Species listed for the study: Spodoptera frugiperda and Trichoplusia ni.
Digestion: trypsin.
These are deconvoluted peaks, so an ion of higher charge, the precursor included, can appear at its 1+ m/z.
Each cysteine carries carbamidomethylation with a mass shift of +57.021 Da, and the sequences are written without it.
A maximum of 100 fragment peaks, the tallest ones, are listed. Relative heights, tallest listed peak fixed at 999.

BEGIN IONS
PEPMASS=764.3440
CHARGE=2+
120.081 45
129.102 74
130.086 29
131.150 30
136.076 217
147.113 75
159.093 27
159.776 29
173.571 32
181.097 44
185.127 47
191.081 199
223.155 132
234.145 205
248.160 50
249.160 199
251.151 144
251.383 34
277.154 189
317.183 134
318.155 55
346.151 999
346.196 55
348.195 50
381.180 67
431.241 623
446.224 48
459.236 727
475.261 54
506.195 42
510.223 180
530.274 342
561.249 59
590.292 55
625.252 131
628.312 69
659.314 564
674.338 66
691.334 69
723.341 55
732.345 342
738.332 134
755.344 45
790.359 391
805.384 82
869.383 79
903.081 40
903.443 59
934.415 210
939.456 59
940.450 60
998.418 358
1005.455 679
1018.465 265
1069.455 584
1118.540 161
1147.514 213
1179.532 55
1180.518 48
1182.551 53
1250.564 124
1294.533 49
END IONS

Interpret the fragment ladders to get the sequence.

The precursor is at m/z 764.3440, its charge is 2+, and its neutral mass is 1526.673 Da.

y ions read from the C-terminal end; the starting point is water plus a proton (19.018):
y1 147.113: +128.095 = K
y2 234.145: +87.032 = S
y3 381.180: +147.035 = M(+15.99)
y4 510.223: +129.043 = E
y5 625.252: +115.029 = D
y6 738.332: +113.080 = L/I
y7 869.383: +131.051 = M
y8 998.418: +129.035 = E
y9 1069.455: +71.037 = A
y10 1182.551: +113.096 = L/I
Beyond the last y ion, up to the whole peptide (MH+): 345.13 = a stretch of undetermined residues

b series, N-terminal residue first, counted from a proton (1.007):
b(n) 346.151: +345.144 = a stretch of undetermined residues
b(n) 459.236: +113.085 = L/I
b(n) 530.274: +71.038 = A
b(n) 659.314: +129.040 = E
b(n) 790.359: +131.045 = M
b(n) 903.443: +113.084 = L/I
b(n) 1018.465: +115.022 = D
b(n) 1147.514: +129.049 = E
b(n) 1294.533: +147.019 = M(+15.99)
Last b -> MH+ - H2O (whole peptide): 215.14 = possibly K + S (order not shown)

Sequence with mass gaps: {345.144}LAEMLDEM(ox)SK. L is written for L/I.

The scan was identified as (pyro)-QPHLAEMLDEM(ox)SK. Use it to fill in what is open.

- (pyro)-QPH: calculated 345.144, observed 345.144
The whole peptide comes to 1526.675 Da, against 1526.673 measured.

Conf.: very strong, 99%
Assigned peaks:
346.151  b3+
459.236  b4+
1005.455  y9-CH4SO+
431.241  a4+
1069.455  y9+
659.314  b6+
790.359  b7+
998.418  y8+
732.345  p-CH4SO++
530.274  b5+
1018.465  b9+
1147.514  b10+
934.415  y8-CH4SO+
234.145  y2+
191.081  b2-H2O+
510.223  y4+
1118.540  y10-CH4SO+
251.151  HL internal
317.183  y3-CH4SO+
738.332  y6+
223.155  HL-CO internal
625.252  y5+
869.383  y7+
147.113  y1+
129.102  y1-H2O+
381.180  y3+
674.338  y6-CH4SO+
561.249  y5-CH4SO+
903.443  b8+
318.155  a3+
1182.551  y10+
1294.533  b11+
446.224  y4-CH4SO+
185.127  LA internal
755.344  p-H2O++
181.097  a2+
130.086  y1-NH3+